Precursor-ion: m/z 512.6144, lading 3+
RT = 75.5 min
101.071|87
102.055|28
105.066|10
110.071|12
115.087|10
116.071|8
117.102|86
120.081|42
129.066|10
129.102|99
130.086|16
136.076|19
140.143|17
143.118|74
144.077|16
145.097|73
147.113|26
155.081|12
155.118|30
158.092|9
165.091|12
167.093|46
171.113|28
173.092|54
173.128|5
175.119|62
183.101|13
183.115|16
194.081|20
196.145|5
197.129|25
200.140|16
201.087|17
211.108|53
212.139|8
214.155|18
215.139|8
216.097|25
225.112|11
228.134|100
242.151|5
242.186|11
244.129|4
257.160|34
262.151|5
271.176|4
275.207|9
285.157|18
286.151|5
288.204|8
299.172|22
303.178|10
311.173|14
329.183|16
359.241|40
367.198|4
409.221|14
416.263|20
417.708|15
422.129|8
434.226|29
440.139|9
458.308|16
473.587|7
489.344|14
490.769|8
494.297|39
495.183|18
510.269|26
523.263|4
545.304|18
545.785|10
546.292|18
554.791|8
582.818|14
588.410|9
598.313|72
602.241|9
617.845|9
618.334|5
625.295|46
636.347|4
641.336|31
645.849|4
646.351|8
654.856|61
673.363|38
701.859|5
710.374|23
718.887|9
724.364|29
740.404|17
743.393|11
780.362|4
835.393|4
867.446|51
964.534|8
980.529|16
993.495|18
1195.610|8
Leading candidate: VQISQLH[Carbamidomethyl]QEIQR (fairly confident)
Mods: carbamidomethylation on H7; Calculated monoisotopic mass: 1534.8216 Da; Error: -0.1 ppm; Backbone bonds with an ion: 11 of 11; Protein match: Keratin, type II cytoskeletal 78 (KRT78, Q8N1N4); Measured neutral mass: 1534.821 Da
Identified fragments:
  101.07 Imm-Q
  102.06 Imm-E
  110.07 Imm-H
  158.09 y(1)-NH3+
  175.12 y(1)+
  200.14 a(2)+
  211.11 b(2)-NH3+
  228.13 b(2)+
  286.15 y(2)-NH3+
  303.18 y(2)+
  311.17 internal QIS-H2O
  329.18 internal QIS
  416.26 y(3)+
  434.23 y(6)++
  490.77 y(7)++
  523.26 internal SQLH[Carbamidomethyl]
  545.30 y(4)+
  545.79 y(8)-H2O++
  554.79 y(8)++
  598.31 y(9)++
  645.85 y(10)-H2O++
  654.86 y(10)++
  673.36 y(5)+
  710.37 y(11)-NH3++
  718.89 y(11)++
  867.45 y(6)+
  980.53 y(7)+
  1195.61 y(9)+

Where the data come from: organism=Homo sapiens. Sample conditions: material: skin stratum corneum (tape strip); clinical group: normal skin. Proteolysis was carried out with trypsin. Data were collected with HCD fragmentation on Q Exactive.